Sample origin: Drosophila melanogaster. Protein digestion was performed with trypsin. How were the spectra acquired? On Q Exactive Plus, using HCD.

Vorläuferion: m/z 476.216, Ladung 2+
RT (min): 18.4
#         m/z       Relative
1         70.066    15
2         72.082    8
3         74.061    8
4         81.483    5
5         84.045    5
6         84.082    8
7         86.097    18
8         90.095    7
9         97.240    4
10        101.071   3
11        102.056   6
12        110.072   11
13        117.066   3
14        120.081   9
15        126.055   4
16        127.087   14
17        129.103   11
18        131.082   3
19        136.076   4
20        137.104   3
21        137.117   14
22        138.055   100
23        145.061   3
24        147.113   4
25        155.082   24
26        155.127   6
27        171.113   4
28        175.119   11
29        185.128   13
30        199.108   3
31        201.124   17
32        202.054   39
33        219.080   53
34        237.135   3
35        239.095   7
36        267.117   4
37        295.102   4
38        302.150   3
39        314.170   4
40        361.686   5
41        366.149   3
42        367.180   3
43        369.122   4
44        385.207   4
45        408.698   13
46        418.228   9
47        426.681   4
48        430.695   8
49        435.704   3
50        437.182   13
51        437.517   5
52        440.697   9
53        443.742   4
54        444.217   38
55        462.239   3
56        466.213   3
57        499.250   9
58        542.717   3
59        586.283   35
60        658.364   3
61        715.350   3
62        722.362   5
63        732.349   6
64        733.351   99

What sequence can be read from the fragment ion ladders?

Precursor m/z 476.216, charge 2+, neutral mass 950.417 Da.

y series | from C-terminus | start H2O + H+ (19.018):
y1 185.128: +166.110 = R(+10.01)
y2 314.170: +129.042 = E
y3 385.207: +71.037 = A
y4 499.250: +114.043 = N
y5 586.283: +87.033 = S
y6 733.351: +147.068 = F
Interval from the last y ion to the full peptide (MH+): 218.07 = maybe A + M(+15.99), or M + S; order not shown

b ions: N-terminus first, starting mass one proton (1.007):
b2 219.080: +218.073 = maybe A + M(+15.99), or M + S; order not shown
b3 366.149: +147.069 = F

Combined: {218.073}FSNAER[Label:13C(6)15N(4)]. These steps give only the mass of each gap.

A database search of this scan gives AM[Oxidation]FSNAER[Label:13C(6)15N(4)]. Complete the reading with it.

218.073 = AM[Oxidation] (calculated 218.073)
Whole peptide: calculated 950.416 Da, measured 950.417.

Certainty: very high
Ion assignments: imm(E-H2O) = 84.045 | imm(E) = 102.056 | imm(F) = 120.081 | b2-CH4SO = 155.082 | y1 = 185.128 | b2 = 219.080 | b3-CH4SO = 302.150 | y2 = 314.170 | b3 = 366.149 | y6²⁺ = 367.180 | y3 = 385.207 | y7-CH4SO²⁺ = 408.698 | y7²⁺ = 440.697 | p-CH4SO²⁺ = 444.217 | y4 = 499.250 | y5 = 586.283 | y6 = 733.351